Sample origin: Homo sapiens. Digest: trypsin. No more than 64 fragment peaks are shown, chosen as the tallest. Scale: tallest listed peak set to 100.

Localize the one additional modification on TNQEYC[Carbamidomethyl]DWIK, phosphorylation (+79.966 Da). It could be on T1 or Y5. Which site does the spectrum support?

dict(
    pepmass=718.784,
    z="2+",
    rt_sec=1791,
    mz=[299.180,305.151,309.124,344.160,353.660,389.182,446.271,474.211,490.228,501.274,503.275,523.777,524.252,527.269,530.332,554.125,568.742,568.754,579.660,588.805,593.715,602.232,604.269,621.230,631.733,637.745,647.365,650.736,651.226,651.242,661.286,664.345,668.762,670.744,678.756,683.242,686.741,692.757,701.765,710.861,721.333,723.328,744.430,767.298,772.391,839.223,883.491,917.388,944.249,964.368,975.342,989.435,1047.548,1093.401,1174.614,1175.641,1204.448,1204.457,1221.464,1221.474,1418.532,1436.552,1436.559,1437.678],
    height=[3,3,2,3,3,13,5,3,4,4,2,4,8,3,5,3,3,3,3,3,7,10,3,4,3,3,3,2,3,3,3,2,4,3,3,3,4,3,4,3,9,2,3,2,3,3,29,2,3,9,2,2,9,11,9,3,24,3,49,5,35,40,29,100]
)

y6 at 964.368, y7 at 1093.401 and y8 at 1221.464 can be explained by Y5 but not by T1. The modification is located at Y5, i.e. TNQEY[Phospho]C[Carbamidomethyl]DWIK.

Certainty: near certain, 99%
Fragment assignments: [(344.160, "b3"), (446.271, "y3"), (602.232, "y8-18^2+"), (721.333, "y5"), (964.368, "y6"), (1093.401, "y7"), (1204.448, "y8-17"), (1221.464, "y8"), (1436.552, "precursor")]